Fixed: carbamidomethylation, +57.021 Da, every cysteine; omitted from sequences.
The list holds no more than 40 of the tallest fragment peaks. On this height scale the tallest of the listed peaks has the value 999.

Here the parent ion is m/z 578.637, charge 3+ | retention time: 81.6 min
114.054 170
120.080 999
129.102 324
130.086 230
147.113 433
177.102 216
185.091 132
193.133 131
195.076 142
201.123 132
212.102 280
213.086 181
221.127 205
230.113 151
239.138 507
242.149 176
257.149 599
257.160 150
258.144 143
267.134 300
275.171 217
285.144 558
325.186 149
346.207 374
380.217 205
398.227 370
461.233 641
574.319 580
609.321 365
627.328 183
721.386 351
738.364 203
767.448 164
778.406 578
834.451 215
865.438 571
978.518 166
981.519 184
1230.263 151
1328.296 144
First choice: [+42.0106]-ELLQTELSGFLDAQK (very high, 99%)
Calculated mass: 1732.8883 Da
Explained intensity: 78%
Backbone bonds with an ion: 12 of 14
Source protein: Protein S100-A1 (S100A1, P23297)
Protein positions: 36-50
Species: Homo sapiens
Precursor neutral mass: 1732.889 Da
Ion assignments:
mz,ion
120.08,immonium F
129.10,y1-H2O
130.09,y1-NH3
147.11,y1
201.12,LS internal
212.10,QT-H2O internal
230.11,QT internal
242.15,LQ internal
257.15,a2
257.16,y2-H2O
258.14,y2-NH3
267.13,b2-H2O
275.17,y2
285.14,b2
346.21,y3
380.22,b3-H2O
398.23,b3
461.23,y4
574.32,y5
609.32,b5-H2O
627.33,b5
721.39,y6
738.36,b6-H2O
778.41,y7
865.44,y8
978.52,y9

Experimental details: The sample originates from Homo sapiens. Sample conditions: clinical group: histologically normal; time: adult; material: heart; extract: SDS-PAGE gel protein fractionation; method: gel fractionation, LTQ Orbitrap Elite; fraction: 22. Proteolytic enzyme: trypsin. Peptide fragmentation: HCD.